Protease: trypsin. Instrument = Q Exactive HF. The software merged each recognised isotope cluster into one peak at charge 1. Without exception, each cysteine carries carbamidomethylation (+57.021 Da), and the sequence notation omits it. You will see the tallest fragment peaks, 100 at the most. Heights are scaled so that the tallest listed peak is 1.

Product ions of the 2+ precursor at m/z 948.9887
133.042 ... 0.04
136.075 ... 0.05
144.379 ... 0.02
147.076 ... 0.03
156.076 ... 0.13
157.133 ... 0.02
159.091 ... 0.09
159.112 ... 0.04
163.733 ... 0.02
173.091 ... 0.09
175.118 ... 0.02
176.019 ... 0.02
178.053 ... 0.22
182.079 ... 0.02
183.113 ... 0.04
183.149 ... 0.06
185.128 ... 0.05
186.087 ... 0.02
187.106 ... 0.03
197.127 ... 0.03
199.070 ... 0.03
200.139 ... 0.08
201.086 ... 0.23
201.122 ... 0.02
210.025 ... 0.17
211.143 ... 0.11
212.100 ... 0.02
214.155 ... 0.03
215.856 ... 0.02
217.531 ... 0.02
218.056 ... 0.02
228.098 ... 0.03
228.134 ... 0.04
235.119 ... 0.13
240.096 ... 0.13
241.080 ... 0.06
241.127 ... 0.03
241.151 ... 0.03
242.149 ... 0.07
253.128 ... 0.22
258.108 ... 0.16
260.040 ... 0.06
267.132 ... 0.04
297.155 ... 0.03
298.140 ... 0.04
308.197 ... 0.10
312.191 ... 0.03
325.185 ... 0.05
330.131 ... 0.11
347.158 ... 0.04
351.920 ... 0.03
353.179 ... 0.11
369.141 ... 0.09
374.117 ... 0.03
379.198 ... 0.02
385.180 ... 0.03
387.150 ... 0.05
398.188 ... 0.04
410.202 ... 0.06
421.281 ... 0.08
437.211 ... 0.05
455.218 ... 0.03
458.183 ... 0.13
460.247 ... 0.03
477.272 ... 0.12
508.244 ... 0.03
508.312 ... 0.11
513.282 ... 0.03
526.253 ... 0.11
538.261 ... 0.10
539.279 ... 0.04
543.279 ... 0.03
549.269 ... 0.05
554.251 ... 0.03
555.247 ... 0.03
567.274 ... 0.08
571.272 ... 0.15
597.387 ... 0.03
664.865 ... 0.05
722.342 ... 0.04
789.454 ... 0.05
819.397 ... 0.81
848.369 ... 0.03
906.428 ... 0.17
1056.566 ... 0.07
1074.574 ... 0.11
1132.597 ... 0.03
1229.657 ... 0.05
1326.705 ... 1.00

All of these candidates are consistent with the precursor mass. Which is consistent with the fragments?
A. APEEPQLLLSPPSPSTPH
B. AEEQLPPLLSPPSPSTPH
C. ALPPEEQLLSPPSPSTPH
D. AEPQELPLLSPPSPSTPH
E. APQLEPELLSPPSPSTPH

Option B, AEEQLPPLLSPPSPSTPH. Per candidate, the matched b and y ions number 8 for A, 13 for B, 8 for C, 11 for D and 9 for E.

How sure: 99%
Peak identities: 156.076 y(1); 253.128 y(2); 538.261 y(5); 722.342 y(7); 819.397 y(8); 906.428 y(9); 1132.597 y(11); 1229.657 y(12); 1326.705 y(13); 201.086 b(2); 330.131 b(3); 458.183 b(4); 571.272 b(5); 235.119 y(2)-H2O; 554.251 b(5)-NH3; 173.091 a(2); 543.279 a(5); 183.113 LS-H2O internal; 183.149 LP-CO internal; 201.122 LS internal; 211.143 LP internal; 214.155 QL-CO internal; 240.096 EQ-H2O internal; 242.149 QL internal; 258.108 EQ internal; 308.197 LPP internal; 369.141 EEQ-H2O internal; 379.198 PPSP internal; 387.150 EEQ internal; 421.281 LPPL internal; 508.312 PPLLS internal; 567.274 PPSPST internal